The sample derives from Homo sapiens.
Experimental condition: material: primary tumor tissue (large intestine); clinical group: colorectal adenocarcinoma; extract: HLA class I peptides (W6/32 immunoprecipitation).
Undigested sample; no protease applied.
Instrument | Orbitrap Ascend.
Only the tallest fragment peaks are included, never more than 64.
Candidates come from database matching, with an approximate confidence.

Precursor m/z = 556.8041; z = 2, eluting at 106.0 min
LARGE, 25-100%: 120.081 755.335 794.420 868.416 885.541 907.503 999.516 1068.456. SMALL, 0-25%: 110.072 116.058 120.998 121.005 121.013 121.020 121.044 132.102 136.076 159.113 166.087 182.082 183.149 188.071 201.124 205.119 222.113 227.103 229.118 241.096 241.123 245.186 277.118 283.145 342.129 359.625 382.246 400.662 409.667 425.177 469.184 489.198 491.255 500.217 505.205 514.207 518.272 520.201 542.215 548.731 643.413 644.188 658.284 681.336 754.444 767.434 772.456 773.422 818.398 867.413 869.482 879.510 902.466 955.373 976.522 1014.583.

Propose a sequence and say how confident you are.
* LPEDLYHLI (near certain)

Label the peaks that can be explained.
999.516 [y8] | 868.416 [b7] | 755.335 [int(PEDLYH)] | 136.076 [immonium Y] | 902.466 [y7] | 773.422 [y6] | 491.255 [b8++] | 342.129 [int(PED)] | 245.186 [y2] | 132.102 [y1] | 382.246 [y3] | 110.072 [immonium H] | 183.149 [a2]

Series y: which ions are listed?
y1, y2, y3, y6, y7 and y8.